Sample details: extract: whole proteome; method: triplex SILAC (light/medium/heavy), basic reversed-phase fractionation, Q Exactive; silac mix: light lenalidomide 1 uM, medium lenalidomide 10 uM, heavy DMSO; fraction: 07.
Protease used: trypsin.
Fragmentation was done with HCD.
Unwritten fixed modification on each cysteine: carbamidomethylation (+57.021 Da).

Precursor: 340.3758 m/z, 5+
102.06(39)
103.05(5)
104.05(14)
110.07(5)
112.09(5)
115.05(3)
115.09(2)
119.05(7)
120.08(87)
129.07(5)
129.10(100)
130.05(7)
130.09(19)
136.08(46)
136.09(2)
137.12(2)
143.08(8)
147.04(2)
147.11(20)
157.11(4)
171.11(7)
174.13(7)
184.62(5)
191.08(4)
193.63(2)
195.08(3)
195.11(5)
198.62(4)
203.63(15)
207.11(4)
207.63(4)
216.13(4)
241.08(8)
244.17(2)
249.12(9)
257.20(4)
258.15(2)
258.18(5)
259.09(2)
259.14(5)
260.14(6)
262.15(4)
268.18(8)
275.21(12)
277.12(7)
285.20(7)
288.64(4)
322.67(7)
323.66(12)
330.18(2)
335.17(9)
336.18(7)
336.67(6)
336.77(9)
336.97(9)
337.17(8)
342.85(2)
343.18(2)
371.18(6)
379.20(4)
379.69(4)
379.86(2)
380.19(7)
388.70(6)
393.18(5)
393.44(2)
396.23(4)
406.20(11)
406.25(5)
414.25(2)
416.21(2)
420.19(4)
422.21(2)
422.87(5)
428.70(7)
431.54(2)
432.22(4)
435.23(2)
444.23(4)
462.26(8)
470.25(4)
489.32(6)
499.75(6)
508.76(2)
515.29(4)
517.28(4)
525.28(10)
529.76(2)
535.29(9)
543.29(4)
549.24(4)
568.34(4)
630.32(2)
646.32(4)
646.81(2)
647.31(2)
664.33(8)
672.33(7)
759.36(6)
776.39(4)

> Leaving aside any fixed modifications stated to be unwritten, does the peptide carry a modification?
No reportable modification.

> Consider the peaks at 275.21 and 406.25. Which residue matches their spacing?
The spacing comes out at 131.04. That corresponds to methionine (M), residue mass 131.04.

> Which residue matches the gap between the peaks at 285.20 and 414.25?
The interval measures 129.05 and matches glutamate (E), residue mass 129.04.

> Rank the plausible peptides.
RKEEESKFEEMKK
ID confidence: secure

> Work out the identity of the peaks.
147.11 [y1], 275.21 [y2], 406.25 [y3], 203.63 [y3²⁺], 136.09 [y3³⁺], 535.29 [y4], 664.33 [y5], 406.20 [y6²⁺], 470.25 [y7²⁺], 342.85 [y8³⁺], 285.20 [b2], 414.25 [b3], 207.63 [b3²⁺], 543.29 [b4], 672.33 [b5], 336.67 [b5²⁺], 759.36 [b6], 380.19 [b6²⁺], 444.23 [b7²⁺], 646.81 [b10²⁺], 431.54 [b10³⁺], 129.10 [y1-H2O], 130.09 [y1-NH3], 257.20 [y2-H2O], 258.18 [y2-NH3], 195.11 [y3-NH3²⁺], 517.28 [y4-H2O], 259.14 [y4-H2O²⁺], 646.32 [y5-H2O], 647.31 [y5-NH3], 323.66 [y5-H2O²⁺], 268.18 [b2-NH3], 396.23 [b3-H2O], 198.62 [b3-H2O²⁺], 525.28 [b4-H2O], 371.18 [b6-H2O²⁺], 435.23 [b7-H2O²⁺], 508.76 [b8-H2O²⁺], 515.29 [a4], 336.77 [prec-H2O⁵⁺], 336.97 [prec-NH3⁵⁺], 216.13 [internal SK], 241.08 [internal EE-H2O], 249.12 [internal FE-CO], 259.09 [internal EE], 260.14 [internal MK], 277.12 [internal FE], 102.06 [imm. E], 104.05 [imm. M], 112.09 [imm. R-NH3], 120.08 [imm. F], 337.17 [prec-NH3⁵⁺ M+1], 343.18 [y8³⁺ M+1]

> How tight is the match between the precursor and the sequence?
Error in ppm: -1.6 (calculated m/z 340.3764).

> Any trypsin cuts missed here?
4, namely after R1, K2, K7 and K12.

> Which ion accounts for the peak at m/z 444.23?
The m/z 444.23 peak is b7²⁺, meaning the first 7 residues (RKEEESK), charge 2+.

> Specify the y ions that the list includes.
y1, y2, y3, y4, y5, y6, y7 and y8.